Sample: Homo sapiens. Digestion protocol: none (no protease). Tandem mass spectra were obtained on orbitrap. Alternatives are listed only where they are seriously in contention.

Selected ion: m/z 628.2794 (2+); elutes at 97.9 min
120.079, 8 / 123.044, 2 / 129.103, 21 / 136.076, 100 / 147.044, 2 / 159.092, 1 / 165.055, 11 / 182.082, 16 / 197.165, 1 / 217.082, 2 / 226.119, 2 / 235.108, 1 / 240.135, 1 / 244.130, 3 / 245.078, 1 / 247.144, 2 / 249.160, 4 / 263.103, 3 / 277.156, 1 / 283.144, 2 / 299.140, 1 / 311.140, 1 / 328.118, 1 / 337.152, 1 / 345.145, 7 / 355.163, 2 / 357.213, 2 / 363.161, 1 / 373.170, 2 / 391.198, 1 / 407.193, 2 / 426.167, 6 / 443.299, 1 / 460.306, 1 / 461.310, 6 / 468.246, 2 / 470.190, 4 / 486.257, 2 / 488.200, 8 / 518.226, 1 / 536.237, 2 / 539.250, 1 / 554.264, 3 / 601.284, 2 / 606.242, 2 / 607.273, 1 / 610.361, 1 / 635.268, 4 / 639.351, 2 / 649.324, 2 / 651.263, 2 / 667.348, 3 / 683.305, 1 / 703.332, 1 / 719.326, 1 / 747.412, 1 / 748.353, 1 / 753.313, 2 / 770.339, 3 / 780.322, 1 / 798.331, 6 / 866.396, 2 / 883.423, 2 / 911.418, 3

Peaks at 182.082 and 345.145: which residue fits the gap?
The match is tyrosine (Y): gap 163.063, residue mass 163.063.

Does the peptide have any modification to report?
No modification to report.

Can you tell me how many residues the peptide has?
A total of 9 residues.

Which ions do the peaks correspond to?
120.079 [immonium F] | 136.076 [immonium Y] | 182.082 [y1+] | 217.082 [a2+] | 235.108 [int. DF-CO] | 244.130 [int. KD] | 245.078 [b2+] | 249.160 [int. YL-CO] | 263.103 [int. DF] | 277.156 [int. YL] | 283.144 [int. FY-CO] | 311.140 [int. FY] | 345.145 [y2+] | 355.163 [b3-H2O+] | 373.170 [b3+] | 391.198 [int. KDF] | 426.167 [int. DFY] | 470.190 [b4-H2O+] | 488.200 [b4+] | 539.250 [int. DFYL] | 554.264 [int. KDFY] | 607.273 [a5+] | 635.268 [b5+] | 770.339 [a6+] | 780.322 [b6-H2O+] | 798.331 [b6+] | 883.423 [a7+] | 911.418 [b7+]

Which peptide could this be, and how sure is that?
* DEKDFYLYY (99%)